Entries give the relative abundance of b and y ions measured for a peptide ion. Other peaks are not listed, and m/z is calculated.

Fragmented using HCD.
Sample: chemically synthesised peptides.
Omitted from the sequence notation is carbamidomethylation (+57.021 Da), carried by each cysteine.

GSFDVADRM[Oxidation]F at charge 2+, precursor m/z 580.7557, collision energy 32
145.061	90	b2
166.086	50	y1
292.129	40	b3
313.122	20	y2
377.681	10	y6 2+
407.156	270	b4
469.223	110	y3
506.225	50	b5
584.250	280	y4
655.287	999	y5
754.355	470	y6
848.390	40	b8
869.382	549	y7
1016.451	80	y8

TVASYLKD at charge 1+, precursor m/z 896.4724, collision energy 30
201.123	406	b2
262.140	999	y2
272.160	531	b3
359.193	406	b4
375.224	531	y3
522.256	250	b5
538.287	281	y4
625.319	489	y5
635.340	260	b6
696.356	333	y6

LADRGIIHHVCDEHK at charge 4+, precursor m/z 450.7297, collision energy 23
147.113	30	y1
185.128	40	b2
284.172	30	y2
338.526	10	b9 3+
392.186	10	y9 3+
394.174	20	y6 2+
413.214	20	y3
438.756	10	b8 2+
462.703	60	y7 2+
500.921	20	y12 3+
506.249	10	b13 3+
507.286	30	b9 2+
531.233	40	y8 2+
539.263	310	y13 3+
551.935	30	b14 3+
562.943	999	y14 3+
587.775	40	y9 2+
626.362	30	b6
688.272	30	y5
694.349	20	b12 2+
758.870	20	b13 2+
787.340	20	y6
876.505	10	b8

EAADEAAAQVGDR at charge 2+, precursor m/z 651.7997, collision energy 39
175.119	919	y1
201.087	699	b2
272.124	190	b3
290.146	70	y2
347.167	480	y3
387.151	290	b4
446.236	410	y4
516.194	40	b5
574.294	320	y5
587.231	20	b6
645.331	819	y6
658.268	10	b7
716.369	999	y7
787.406	879	y8
916.448	410	y9
1013.453	20	b11
1031.475	330	y10
1102.512	240	y11
1173.549	10	y12

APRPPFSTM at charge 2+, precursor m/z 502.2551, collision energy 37
150.058	999	y1
169.097	40	b2
211.629	130	b4 2+
251.106	539	y2
260.156	60	b5 2+
325.198	599	b3
333.690	30	b6 2+
338.138	20	y3
377.206	30	b7 2+
422.251	190	b4
427.730	20	b8 2+
519.304	20	b5
582.259	30	y5
666.372	689	b6
679.312	150	y6
753.404	480	b7
835.413	100	y7
854.452	140	b8
932.466	90	y8

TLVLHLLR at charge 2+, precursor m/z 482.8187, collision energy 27
175.119	130	y1
215.139	939	b2
269.677	220	y4 2+
288.203	150	y2
314.207	400	b3
326.219	240	y5 2+
375.753	719	y6 2+
401.287	210	y3
427.292	40	b4
432.295	200	y7 2+
538.346	729	y4
564.350	50	b5
651.430	909	y5
677.434	40	b6
750.498	999	y6
790.519	20	b7
863.583	30	y7

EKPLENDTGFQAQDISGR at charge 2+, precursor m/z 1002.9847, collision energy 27
232.140	16	y2
319.172	78	y3
432.257	94	y4
468.282	31	b4
547.283	47	y5
597.324	31	b5
675.342	47	y6
746.379	62	y7
826.394	47	b7
874.416	999	y16 2+
938.463	78	y17 2+
1021.506	31	y9
1078.528	94	y10
1179.575	109	y11
1294.602	47	y12
1408.645	109	y13
1537.688	62	y14
1573.713	31	b14
1650.772	31	y15
1747.825	78	y16

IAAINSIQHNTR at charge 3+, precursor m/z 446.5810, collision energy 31
175.119	969	y1
185.128	769	b2
256.166	200	b3
276.167	100	y2
384.709	170	y6 2+
390.210	270	y3
428.225	470	y7 2+
485.247	789	y8 2+
527.268	649	y4
541.789	470	y9 2+
577.307	889	y10 2+
612.826	999	y11 2+
655.327	949	y5
768.411	290	y6
855.443	460	y7
969.486	589	y8

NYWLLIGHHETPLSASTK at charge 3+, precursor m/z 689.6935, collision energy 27
147.113	20	y1
248.160	30	y2
278.114	270	b2
335.193	30	y3
352.203	20	y7 2+
406.230	20	y4
464.193	280	b3
493.262	20	y5
535.777	70	y10 2+
577.277	80	b4
604.307	60	y11 2+
632.317	20	b10 2+
632.818	230	y12 2+
682.841	40	b11 2+
689.360	410	y13 2+
690.361	509	b5
703.398	110	y7
745.902	519	y14 2+
802.444	729	y15 2+
803.445	290	b6
804.446	60	y8
895.483	999	y16 2+
933.489	50	y9
977.015	30	y17 2+
1070.548	60	y10
1264.628	30	y12

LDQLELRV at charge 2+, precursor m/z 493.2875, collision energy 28
118.086	340	y1
229.118	470	b2
258.661	10	y4 2+
274.187	230	y2
357.177	500	b3
379.232	170	y6 2+
387.271	470	y3
434.748	60	b7 2+
436.745	60	y7 2+
470.261	60	b4
516.314	949	y4
599.304	20	b5
629.398	999	y5
757.457	809	y6
872.484	779	y7

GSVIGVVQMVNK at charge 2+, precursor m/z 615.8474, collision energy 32
145.061	31	b2
147.113	62	y1
244.129	364	b3
261.156	250	y2
357.213	52	b4
359.699	10	y6 2+
360.224	125	y3
414.235	31	b5
491.265	198	y4
494.286	42	y9 2+
513.303	31	b6
619.323	187	y5
718.392	395	y6
817.460	177	y7
874.482	999	y8
970.539	10	b10
987.566	260	y9